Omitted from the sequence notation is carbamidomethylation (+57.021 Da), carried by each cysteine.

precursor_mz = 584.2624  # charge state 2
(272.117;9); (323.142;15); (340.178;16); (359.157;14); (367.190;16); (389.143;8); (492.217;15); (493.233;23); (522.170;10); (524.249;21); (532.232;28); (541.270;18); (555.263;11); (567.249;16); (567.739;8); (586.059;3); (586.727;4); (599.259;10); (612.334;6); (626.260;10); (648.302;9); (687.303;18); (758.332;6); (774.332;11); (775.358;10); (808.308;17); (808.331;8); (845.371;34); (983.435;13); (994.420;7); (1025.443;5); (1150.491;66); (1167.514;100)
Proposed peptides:
* NAHASYYADR: 90%
PTMs: none | Chemical formula: C50H70N16O17 | Error: -0.2 ppm | Backbone bonds with an ion: 4 of 9 | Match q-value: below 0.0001 | Organism: Flavobacterium johnsoniae | Measured neutral mass: 1166.510 Da | Order not fixed by the main ion series: N1-H3, Y7-R10
Peak identities:
- b3, 323.142
- y4, 524.249
- b6-H2O, 626.260
- y5, 687.303
- y6, 774.332
- y7, 845.371
- precursor, 1167.514

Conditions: Taxon: Flavobacterium johnsoniae. Proteins were subjected to digestion with trypsin. The measurements were made on timsTOF Pro.